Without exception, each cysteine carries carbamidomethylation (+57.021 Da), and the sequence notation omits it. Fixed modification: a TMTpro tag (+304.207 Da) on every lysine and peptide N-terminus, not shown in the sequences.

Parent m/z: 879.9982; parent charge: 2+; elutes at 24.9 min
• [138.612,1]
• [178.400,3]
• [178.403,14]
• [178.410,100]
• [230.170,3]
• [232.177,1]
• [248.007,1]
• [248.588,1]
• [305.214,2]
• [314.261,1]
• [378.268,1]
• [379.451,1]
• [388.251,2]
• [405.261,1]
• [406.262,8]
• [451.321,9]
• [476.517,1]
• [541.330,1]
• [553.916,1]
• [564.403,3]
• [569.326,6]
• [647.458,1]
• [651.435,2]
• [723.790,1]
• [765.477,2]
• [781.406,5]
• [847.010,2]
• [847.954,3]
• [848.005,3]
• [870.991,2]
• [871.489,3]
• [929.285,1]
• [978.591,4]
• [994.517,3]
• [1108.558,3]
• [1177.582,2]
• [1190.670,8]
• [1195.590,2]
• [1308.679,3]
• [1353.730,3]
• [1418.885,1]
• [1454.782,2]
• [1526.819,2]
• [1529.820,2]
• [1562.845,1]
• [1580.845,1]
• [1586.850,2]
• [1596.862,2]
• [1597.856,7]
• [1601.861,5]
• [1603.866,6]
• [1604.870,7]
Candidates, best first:
#1 TYPDVNNSIK (prob. 99%)
Modifications: only the fixed ones; Chemical formula: C66[13C]14H129N15[15N]4O24; Calculated monoisotopic mass: 1757.9809 Da; Mass error: +0.5 ppm; Organism: Homo sapiens; Specificity: one end was not made by the enzyme; Stretches of unproven order: P3-D4, V5-N6
Assignments:
y1	451.32
b1	406.26
y8	1190.67
b2	569.33
b4	781.41
y6	978.59
y9	1353.73
y2	564.40
precursor-NH3^2	871.49
b7	1108.56
b6	994.52
b9	1308.68
intact tag	305.21
y4	765.48
b8-H2O	1177.58
b8	1195.59
y3	651.44
precursor-H2O^2	870.99
a1	378.27
a2	541.33

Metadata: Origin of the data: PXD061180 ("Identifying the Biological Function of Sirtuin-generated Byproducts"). The sample under study is from Homo sapiens. Digestion protease: trypsin. Measured on Orbitrap Fusion Lumos (HCD).